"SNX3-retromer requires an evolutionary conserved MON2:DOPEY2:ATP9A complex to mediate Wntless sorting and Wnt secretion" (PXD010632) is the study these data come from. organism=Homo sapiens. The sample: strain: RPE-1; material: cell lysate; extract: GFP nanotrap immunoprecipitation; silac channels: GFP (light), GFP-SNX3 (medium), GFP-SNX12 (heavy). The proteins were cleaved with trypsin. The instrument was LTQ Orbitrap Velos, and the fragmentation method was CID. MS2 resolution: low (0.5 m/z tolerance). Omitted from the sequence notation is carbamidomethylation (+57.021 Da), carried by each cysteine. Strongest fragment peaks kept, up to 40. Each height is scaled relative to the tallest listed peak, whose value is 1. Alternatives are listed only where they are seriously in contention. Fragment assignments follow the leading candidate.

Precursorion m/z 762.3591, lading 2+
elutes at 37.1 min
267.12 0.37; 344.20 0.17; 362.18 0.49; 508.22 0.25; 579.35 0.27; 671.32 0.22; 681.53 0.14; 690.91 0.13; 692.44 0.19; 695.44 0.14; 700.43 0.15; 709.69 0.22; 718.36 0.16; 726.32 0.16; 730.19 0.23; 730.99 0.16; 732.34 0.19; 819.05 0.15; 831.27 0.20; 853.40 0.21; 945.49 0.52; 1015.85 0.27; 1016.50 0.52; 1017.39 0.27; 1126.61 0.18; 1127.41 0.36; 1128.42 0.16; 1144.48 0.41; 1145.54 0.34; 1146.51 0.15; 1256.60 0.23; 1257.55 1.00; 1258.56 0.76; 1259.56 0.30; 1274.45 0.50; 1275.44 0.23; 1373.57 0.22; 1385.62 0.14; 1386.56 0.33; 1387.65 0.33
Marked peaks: b2 267.12 | b3-H2O 362.18 | b4 or y4 508.22 | b5 579.35 | y5 671.32 | y6 831.27 | b7 853.40 | y7 945.49 | y8 1016.50 | y8 M+1 1017.39 | b9-H2O 1127.41 | y9 1144.48 | y10 1257.55 | y10 M+1 1258.56 | b10 1274.45 | b10 M+1 1275.44 | b11 1373.57 | y11 1386.56 | y11 M+1 1387.65
Matches:
#1 HELQANCYEEVK(+4) (confident)
PTMs: a SILAC label on K12
Calculated monoisotopic mass: 1522.7024 Da
Precursor mass error: +0.8 ppm
Intensity explained: 65%
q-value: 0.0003
Source protein: Cofilin-1 (CFL1, P23528)
Taxon: Homo sapiens
Neutral mass: 1522.704 Da